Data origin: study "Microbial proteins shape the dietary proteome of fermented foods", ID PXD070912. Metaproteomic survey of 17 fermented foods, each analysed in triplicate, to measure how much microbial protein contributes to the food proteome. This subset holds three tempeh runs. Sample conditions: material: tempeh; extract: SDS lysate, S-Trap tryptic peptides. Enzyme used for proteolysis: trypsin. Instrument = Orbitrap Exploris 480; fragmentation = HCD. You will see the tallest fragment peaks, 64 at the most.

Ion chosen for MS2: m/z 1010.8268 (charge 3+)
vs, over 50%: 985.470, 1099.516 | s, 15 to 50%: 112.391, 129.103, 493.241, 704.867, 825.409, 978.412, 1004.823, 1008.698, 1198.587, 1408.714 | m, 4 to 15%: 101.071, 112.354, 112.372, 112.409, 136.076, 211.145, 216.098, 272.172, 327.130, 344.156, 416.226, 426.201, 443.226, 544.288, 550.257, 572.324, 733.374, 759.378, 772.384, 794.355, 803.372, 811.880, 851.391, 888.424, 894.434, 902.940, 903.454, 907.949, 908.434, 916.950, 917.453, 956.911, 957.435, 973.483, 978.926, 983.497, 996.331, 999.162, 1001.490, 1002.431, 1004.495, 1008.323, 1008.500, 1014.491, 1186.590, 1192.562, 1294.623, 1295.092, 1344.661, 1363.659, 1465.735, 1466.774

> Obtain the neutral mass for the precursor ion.
Evaluating 3 × (m/z − 1.00728) gives 3029.459 Da.

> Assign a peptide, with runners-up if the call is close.
1) QSQVSELKYEGNW(ox)GPLVNPESQQGSPR: 0.90

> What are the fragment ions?
a1+ (101.07), immonium Y (136.08), PL internal (211.15), b2+ (216.10), y2+ (272.17), b3-NH3+ (327.13), b3+ (344.16), y4+ (416.23), b4-NH3+ (426.20), b4+ (443.23), y9++ (493.24), y5+ (544.29), y10++ (550.26), y13++ (704.87), y14++ (733.37), y7+ (759.38), b7+ (772.38), b14-NH3++ (803.37), b14++ (811.88), y15-H2O++ (825.41), b15-H2O++ (851.39), y8+ (888.42), b16-H2O++ (907.95), b16-NH3++ (908.43), b16++ (916.95), b16++ 13C (917.45), y9+ (985.47), parent-H2O+++ (1004.82), b18-H2O++ (1014.49), y10+ (1099.52), y21++ (1186.59), y11+ (1198.59), y23++ (1294.62), b12+ (1363.66), y13+ (1408.71), y14+ (1465.74)

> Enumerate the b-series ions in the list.
b2, b3, b4, b7, b12, b14 and b16.